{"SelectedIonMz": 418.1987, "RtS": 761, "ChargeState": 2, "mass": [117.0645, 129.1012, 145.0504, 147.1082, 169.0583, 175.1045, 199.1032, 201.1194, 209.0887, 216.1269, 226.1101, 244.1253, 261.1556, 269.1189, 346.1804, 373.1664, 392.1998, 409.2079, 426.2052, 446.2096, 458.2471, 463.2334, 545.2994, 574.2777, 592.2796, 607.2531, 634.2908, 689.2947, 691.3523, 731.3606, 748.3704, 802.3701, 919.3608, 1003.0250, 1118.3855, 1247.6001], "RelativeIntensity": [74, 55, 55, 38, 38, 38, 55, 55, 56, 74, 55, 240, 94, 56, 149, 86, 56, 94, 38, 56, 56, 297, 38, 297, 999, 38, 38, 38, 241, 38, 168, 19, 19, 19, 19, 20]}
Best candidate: SGVEAMNK - high
Mods: none
Theoretical neutral mass: 834.3906 Da
Mass error: -9.2 ppm
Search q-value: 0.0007
Neutral mass: 834.383 Da
Ion assignments:
- 117.06: a2+
- 129.10: y1-H2O+
- 147.11: y1+
- 216.13: a3+
- 244.13: b3+
- 261.16: y2+
- 346.18: y6++
- 373.17: b4+
- 392.20: y3+
- 409.21: prec-H2O++
- 426.21: b5-H2O+
- 446.21: y4-NH3+
- 463.23: y4+
- 574.28: y5-H2O+
- 592.28: y5+
- 689.29: b7+
- 691.35: y6+
- 731.36: y7-NH3+
- 748.37: y7+

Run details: The enzyme used for digestion was trypsin.